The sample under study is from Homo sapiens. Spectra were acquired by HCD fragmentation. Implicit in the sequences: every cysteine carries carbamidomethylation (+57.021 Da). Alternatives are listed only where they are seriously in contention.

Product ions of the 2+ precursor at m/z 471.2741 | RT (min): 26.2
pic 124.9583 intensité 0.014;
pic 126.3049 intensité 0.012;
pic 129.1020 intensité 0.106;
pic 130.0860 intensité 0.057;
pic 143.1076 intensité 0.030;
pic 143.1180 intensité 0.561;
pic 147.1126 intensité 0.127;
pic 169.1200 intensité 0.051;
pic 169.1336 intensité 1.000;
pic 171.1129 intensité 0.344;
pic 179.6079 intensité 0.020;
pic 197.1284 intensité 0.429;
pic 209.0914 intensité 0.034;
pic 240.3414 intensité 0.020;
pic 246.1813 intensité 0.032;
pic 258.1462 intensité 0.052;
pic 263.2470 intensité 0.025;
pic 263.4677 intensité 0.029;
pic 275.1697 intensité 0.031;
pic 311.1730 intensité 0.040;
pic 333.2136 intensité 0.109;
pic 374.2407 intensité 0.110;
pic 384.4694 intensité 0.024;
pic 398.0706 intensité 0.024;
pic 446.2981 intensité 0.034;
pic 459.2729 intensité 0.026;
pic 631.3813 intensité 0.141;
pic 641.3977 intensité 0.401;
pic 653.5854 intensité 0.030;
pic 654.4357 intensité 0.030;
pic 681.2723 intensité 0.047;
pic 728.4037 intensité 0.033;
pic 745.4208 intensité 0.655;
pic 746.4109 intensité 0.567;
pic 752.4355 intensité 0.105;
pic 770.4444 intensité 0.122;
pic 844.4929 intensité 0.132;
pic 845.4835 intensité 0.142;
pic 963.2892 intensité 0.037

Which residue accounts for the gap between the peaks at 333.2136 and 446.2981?
The peaks are 113.0845 apart, matching leucine or isoleucine (L/I) with residue mass 113.0841.

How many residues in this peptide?
Residue count: 9.

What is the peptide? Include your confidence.
1. PVNGQISVK	very high, 99%

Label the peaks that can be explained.
y1-H2O = 129.1020; y1-NH3 = 130.0860; y1 = 147.1126; a2 = 169.1336; b2 = 197.1284; y2 = 246.1813; b3 = 311.1730; y3 = 333.2136; y4 = 446.2981; y6 = 631.3813; y7 = 745.4208; y8 = 844.4929

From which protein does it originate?
Protocadherin alpha-3 (PCDHA3, Q9Y5H8), residues 297 to 305.

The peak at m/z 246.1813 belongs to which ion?
The ion at m/z 246.1813 is y2, corresponding to the last 2 residues (VK), charge 1+.

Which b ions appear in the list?
b2 and b3.